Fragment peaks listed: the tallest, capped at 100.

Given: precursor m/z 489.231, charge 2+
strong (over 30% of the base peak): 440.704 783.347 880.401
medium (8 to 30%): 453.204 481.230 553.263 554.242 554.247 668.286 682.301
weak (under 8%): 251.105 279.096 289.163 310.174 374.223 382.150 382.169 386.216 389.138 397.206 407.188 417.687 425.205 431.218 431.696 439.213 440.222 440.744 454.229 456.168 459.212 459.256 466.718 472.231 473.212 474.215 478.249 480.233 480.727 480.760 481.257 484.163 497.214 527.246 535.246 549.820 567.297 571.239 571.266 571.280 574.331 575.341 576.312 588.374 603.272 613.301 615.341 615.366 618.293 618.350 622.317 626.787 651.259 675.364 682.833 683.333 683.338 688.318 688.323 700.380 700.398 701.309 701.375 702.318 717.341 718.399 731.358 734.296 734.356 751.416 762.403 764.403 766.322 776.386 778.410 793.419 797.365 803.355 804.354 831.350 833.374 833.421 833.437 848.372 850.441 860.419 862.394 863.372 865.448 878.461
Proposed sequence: LYFEDYK
Certainty: highly likely
Other contenders: none
Molecular formula: C48H64N8O14
Calculated mass: 976.4542 Da
Order not fixed by the main ion series: L1-Y2
Ion assignments: 310.174 [y2]; 407.188 [y3-H2O]; 425.205 [y3]; 480.233 [precursor-H2O^2+]; 535.246 [b4-H2O]; 553.263 [b4]; 554.247 [y4]; 668.286 [b5]; 701.309 [y5]; 803.355 [a6]; 831.350 [b6]

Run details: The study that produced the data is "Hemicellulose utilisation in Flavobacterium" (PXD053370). The biological material was derived from Flavobacterium sp. F52. Recorded for this sample: strain: DSM2064 (UW101); material: whole cells; medium: minimal A medium with xyloglucan. For digestion, trypsin was used. The spectra were recorded on Orbitrap Fusion.